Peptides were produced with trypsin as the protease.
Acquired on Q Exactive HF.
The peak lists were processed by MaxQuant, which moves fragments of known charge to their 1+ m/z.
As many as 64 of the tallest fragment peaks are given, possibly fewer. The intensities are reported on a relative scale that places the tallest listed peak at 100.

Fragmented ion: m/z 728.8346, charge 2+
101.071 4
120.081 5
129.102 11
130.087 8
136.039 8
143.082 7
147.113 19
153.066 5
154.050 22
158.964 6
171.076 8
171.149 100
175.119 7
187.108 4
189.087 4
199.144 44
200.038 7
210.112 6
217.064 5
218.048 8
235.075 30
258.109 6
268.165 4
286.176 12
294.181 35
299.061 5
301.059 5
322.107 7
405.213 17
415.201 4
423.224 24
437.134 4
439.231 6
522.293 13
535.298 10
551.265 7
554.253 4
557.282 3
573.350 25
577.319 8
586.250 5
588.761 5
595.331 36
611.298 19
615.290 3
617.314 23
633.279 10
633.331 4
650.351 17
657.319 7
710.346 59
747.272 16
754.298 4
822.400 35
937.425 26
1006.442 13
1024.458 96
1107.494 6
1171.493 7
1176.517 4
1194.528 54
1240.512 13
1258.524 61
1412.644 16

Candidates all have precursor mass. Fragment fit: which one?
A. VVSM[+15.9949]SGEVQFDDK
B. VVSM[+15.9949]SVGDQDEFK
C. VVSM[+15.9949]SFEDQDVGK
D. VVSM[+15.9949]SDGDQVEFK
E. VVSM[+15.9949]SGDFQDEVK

D, namely VVSM[+15.9949]SDGDQVEFK.

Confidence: firm
Assigned peaks:
- y1+ +K, 147.113
- y2+ +F, 294.181
- y3+ +E, 423.224
- y4+ +V, 522.293
- y5+ +Q, 650.351
- y7+ +GD, 822.400
- y8+ +D, 937.425
- y9+ +S, 1024.458
- y10+ +M[+15.9949], 1171.493
- y10++, 586.250
- y11+ +S, 1258.524
- b2+ +VV, 199.144
- b3+ +S, 286.176
- y1-H2O+, 129.102
- y1-NH3+, 130.087
- y3-H2O+, 405.213
- y9-H2O+, 1006.442
- y10-CH4SO+, 1107.494
- y10-CH4SO++, 554.253
- y11-CH4SO+, 1194.528
- y11-H2O+, 1240.512
- b3-H2O+, 268.165
- b4-H2O+, 415.201
- a2+, 171.149
- internal-VS, 187.108
- internal-SM[+15.9949]-H2O, 217.064
- internal-SM[+15.9949], 235.075
- internal-SM[+15.9949]S, 322.107
- internal-SM[+15.9949]SD, 437.134
- Imm-Q, 101.071
- Imm-F, 120.081